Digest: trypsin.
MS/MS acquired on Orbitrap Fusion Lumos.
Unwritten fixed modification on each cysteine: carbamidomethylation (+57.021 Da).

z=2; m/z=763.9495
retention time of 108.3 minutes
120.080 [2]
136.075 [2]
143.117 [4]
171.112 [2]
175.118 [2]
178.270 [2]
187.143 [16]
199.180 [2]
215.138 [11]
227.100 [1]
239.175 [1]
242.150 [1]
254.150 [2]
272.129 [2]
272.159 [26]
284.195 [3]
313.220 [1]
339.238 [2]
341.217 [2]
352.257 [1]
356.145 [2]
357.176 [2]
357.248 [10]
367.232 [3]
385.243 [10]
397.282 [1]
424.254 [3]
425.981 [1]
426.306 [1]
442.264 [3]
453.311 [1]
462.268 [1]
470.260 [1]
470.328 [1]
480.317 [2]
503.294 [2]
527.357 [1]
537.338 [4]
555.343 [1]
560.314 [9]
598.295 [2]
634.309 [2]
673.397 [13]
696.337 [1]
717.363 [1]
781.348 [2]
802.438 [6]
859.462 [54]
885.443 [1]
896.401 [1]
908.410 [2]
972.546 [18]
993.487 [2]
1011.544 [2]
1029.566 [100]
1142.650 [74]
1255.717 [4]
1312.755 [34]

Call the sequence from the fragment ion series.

The precursor's neutral mass is 1525.884 Da, given m/z 763.9495 and charge 2+.

y series, C-terminal end first, starting from the mass of water plus a proton (19.018):
y1 175.118: +156.100 = R
y ion 503.294: +328.176 = a stretch of undetermined residues
y ion 560.314: +57.020 = G
y ion 673.397: +113.083 = L/I
y ion 802.438: +129.041 = E
y ion 859.462: +57.024 = G
y ion 972.546: +113.084 = L/I
y ion 1029.566: +57.020 = G
y ion 1142.650: +113.084 = L/I
y ion 1312.755: +170.105 = a gap consistent with A + V, or G + L/I
How far from the last y ion to MH+? 214.14 = a gap consistent with L/I + T

Reading from the N-terminal end, the b series starts at a proton (1.007):
b2 215.138: +214.131 = a gap consistent with L/I + T
b3 272.159: +57.021 = G
b4 385.243: +113.084 = L/I
b6 555.343: +170.100 = a gap consistent with A + V, or G + L/I

From these steps alone: (214.131 Da)GLLGLGELG(328.176 Da)R. Mass does not tell L from I, so L stands for either.

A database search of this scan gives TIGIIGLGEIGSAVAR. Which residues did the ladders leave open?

214.131 = TI (calculated 214.132)
328.176 = SAVA (calculated 328.175)
Total: 1525.883 Da calculated, 1525.884 Da from the precursor.

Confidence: almost certain
Peak labels: 1029.566 (y11) | 1142.650 (y12) | 859.462 (y9) | 1312.755 (y14) | 272.159 (b3) | 972.546 (y10) | 187.143 (a2) | 673.397 (y7) | 215.138 (b2) | 357.248 (a4) | 385.243 (b4) | 560.314 (y6) | 802.438 (y8) | 537.338 (b6-H2O) | 143.117 (IG-CO internal) | 367.232 (b4-H2O) | 284.195 (IGI internal) | 341.217 (GIIG internal) | 175.118 (y1) | 171.112 (IG internal) | 480.317 (b5-H2O) | 503.294 (y5) | 254.150 (b3-H2O) | 357.176 (GLGE internal) | 555.343 (b6) | 527.357 (a6) | 397.282 (IGII internal) | 242.150 (AVA internal)